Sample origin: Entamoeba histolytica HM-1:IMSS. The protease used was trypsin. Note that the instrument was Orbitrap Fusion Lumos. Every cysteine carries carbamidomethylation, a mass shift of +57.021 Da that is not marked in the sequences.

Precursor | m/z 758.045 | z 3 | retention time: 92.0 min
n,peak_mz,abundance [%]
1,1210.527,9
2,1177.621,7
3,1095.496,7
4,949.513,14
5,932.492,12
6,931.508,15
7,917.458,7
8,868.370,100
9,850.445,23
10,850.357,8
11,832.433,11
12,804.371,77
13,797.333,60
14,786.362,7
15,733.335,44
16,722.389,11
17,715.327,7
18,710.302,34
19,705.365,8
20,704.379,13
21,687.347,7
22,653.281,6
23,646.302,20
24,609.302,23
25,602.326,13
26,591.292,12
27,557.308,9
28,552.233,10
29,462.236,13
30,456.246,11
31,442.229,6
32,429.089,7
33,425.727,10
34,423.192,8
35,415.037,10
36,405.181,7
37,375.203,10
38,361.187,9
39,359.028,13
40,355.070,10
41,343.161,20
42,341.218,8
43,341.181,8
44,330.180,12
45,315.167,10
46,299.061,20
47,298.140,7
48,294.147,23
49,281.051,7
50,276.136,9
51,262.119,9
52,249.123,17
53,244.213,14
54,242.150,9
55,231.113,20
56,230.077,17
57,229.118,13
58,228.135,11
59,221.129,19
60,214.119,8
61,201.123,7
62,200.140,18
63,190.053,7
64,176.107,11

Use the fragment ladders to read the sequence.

The 3+ precursor at m/z 758.045 corresponds to a neutral mass of 2271.113 Da.

y ions in order from the C-terminus, measured from water plus a proton (19.018):
y2 294.147: +275.129 = a gap that could be F + Q, or K + M(+15.99)
y3 423.192: +129.045 = E
y4 552.233: +129.041 = E
y5 653.281: +101.048 = T
y6 710.302: +57.021 = G
y7 797.333: +87.031 = S
y8 868.370: +71.037 = A
y10 1095.496: +227.126 = a gap that could be A + R, or L/I + N, or Q + V
y11 1210.527: +115.031 = D
Delta mass, final y ion to intact peptide (MH+): 1061.59 = a gap, not read here

From a start of one proton (1.007), the b ions read from the N-terminal end:
b2 249.123: +248.116 = a gap that could be F + T
b4 462.236: +213.113 = a gap that could be G + R, or N + V
b5 609.302: +147.066 = F
b6 722.389: +113.087 = L/I
b7 850.445: +128.056 = Q
b8 949.513: +99.068 = V
b10 1177.621: +228.108 = a gap that could be D + L/I, or E + V, or M + P

Between the cleavages of b 949.513 and y 1210.527, by the precursor mass: 113.09 = L/I

What the steps support is (248.116 Da)(213.113 Da)FLQVLD(227.126 Da)ASGTEE(275.129 Da); they leave the rest open. L = Leu or Ile.

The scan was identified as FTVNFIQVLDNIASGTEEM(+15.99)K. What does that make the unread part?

- FT: calculated 248.116, observed 248.116
- VN: calculated 213.111, observed 213.113
- NI: calculated 227.127, observed 227.126
- M(+15.99)K: calculated 275.130, observed 275.129
Peptide mass: 2271.109 Da (calculated).

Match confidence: 0.99
Peak annotations: int. QV-CO (200.14), int. TV (201.12), int. VN (214.12), a2 (221.13), int. QV (228.14), int. LD (229.12), int. DN (230.08), b2-H2O (231.11), int. IQ (242.15), b2 (249.12), int. NF (262.12), y2-H2O (276.14), y2 (294.15), int. TVN (315.17), b3-H2O (330.18), int. IQV (341.22), int. LDN (343.16), int. VNF (361.19), int. NFI (375.20), y3-H2O (405.18), y3 (423.19), int. VLDN (442.23), int. QVLD (456.25), b4 (462.24), y4 (552.23), b5-H2O (591.29), b5 (609.30), y6-CH4SO (646.30), y5 (653.28), b6-H2O (704.38), b6-NH3 (705.37), y6 (710.30), b6 (722.39), y7-CH4SO (733.34), y7 (797.33), y8-CH4SO (804.37), b7-H2O (832.43), y8-H2O (850.36), b7 (850.45), y8 (868.37), y9-CH4SO (917.46), b8-H2O (931.51), b8-NH3 (932.49), b8 (949.51), y10 (1095.50), b10 (1177.62), y11 (1210.53)